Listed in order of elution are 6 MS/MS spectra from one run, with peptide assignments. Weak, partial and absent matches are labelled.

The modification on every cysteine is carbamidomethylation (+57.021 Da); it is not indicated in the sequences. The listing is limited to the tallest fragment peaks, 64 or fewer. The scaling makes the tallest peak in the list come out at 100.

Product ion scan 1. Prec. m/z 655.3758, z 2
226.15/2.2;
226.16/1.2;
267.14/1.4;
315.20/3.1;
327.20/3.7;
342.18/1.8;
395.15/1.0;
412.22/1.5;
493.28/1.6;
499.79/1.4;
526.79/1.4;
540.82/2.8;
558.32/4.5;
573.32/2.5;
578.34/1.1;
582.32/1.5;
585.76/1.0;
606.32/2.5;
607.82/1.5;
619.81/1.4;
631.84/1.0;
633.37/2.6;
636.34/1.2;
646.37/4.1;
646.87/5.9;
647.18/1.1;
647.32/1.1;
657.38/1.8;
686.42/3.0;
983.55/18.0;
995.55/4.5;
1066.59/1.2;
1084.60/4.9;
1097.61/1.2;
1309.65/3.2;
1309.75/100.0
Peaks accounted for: nothing assigned
Candidate: no peptide assigned
Precursor neutral mass: 1308.737 Da

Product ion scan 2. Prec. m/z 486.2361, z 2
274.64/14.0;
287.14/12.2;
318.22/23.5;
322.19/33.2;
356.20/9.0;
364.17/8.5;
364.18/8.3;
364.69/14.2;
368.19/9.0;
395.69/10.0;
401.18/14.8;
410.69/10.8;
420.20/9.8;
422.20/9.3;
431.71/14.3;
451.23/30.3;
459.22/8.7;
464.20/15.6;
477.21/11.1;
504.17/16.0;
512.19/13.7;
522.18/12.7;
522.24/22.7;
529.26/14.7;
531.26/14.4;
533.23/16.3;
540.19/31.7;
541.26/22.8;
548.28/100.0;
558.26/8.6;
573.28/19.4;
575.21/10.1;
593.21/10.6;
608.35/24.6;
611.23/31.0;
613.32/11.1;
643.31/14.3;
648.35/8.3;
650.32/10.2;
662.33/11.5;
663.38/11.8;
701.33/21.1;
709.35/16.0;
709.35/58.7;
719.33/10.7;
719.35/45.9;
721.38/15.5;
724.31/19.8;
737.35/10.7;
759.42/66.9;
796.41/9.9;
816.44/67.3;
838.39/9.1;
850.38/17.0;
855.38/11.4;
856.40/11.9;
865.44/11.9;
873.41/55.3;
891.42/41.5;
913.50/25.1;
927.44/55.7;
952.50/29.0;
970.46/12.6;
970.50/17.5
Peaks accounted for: nothing assigned
Candidate: unassigned
Precursor neutral mass: 970.458 Da

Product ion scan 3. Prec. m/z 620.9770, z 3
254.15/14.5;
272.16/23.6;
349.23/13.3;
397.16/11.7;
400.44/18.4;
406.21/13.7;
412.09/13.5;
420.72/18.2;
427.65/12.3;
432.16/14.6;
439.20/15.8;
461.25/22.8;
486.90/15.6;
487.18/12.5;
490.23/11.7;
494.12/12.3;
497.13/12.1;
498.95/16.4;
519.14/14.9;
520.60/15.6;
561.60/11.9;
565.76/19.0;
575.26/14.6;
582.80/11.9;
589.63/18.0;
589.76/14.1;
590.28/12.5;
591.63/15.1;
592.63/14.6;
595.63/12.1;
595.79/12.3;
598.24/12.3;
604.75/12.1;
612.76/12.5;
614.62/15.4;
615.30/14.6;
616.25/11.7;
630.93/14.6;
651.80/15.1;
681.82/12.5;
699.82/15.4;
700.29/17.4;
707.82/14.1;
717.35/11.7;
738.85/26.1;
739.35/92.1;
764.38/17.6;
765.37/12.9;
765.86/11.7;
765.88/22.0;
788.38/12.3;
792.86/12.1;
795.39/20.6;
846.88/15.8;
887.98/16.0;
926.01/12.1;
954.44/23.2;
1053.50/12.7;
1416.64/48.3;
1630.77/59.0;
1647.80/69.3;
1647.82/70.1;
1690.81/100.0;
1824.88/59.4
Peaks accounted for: nothing assigned
Candidate: no peptide assigned
Precursor neutral mass: 1859.909 Da

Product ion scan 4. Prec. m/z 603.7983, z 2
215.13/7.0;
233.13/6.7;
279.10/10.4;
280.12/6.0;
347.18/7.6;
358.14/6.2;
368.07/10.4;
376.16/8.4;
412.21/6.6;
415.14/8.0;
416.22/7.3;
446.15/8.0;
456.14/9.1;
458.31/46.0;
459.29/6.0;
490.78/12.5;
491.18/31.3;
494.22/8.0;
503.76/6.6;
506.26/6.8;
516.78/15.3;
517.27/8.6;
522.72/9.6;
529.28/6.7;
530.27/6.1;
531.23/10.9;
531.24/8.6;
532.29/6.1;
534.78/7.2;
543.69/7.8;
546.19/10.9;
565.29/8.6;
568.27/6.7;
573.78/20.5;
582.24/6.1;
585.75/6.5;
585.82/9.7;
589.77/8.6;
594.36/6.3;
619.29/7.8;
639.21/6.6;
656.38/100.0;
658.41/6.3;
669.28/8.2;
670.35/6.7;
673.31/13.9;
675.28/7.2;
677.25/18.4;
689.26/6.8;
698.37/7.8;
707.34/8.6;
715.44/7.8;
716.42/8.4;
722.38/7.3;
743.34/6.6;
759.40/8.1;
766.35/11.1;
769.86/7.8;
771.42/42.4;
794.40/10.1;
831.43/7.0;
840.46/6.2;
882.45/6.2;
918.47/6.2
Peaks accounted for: nothing assigned
Candidate: unassigned
Precursor neutral mass: 1205.582 Da

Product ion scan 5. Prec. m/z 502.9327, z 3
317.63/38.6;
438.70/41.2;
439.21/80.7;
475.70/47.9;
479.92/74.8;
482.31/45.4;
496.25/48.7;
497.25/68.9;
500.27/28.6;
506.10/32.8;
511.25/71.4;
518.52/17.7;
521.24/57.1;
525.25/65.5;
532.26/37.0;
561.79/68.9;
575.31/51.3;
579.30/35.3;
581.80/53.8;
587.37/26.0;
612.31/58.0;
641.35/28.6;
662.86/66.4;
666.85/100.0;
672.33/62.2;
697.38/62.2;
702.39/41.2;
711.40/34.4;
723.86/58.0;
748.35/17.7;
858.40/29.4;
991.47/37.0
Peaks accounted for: nothing assigned
Candidate: unidentified
Precursor neutral mass: 1505.776 Da

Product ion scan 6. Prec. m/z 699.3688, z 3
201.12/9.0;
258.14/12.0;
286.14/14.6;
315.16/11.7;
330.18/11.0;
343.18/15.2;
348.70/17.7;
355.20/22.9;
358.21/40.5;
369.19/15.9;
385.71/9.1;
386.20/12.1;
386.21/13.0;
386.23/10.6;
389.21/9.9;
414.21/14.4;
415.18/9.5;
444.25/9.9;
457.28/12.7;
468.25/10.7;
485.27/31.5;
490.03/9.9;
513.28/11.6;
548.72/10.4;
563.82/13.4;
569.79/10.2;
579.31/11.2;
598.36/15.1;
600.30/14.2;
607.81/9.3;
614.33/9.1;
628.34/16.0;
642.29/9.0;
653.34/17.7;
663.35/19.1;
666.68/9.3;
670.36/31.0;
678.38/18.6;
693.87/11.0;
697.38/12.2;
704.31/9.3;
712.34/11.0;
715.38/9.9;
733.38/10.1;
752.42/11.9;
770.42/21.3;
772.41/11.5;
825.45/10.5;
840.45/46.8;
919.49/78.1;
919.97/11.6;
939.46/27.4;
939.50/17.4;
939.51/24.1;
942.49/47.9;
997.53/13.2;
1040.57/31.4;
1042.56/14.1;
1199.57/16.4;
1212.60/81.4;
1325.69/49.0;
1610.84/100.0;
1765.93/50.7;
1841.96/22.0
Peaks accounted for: nothing assigned
Candidate: unidentified
Precursor neutral mass: 2095.085 Da
Seems to contain ions of: TGVAGVWVIGDVTSGPMLAHK/3 at m/z 699.04, with 258.14 b3, 485.27 b6, 770.42 b8, 1212.60 y12, 1325.69 y13, 1610.84 y15

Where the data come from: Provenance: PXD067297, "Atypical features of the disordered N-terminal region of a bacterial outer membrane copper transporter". The sample derives from Caulobacter vibrioides NA1000. The sample: strain: NA1000; medium: PYE. Protease for the digest: trypsin. Recorded on timsTOF Pro.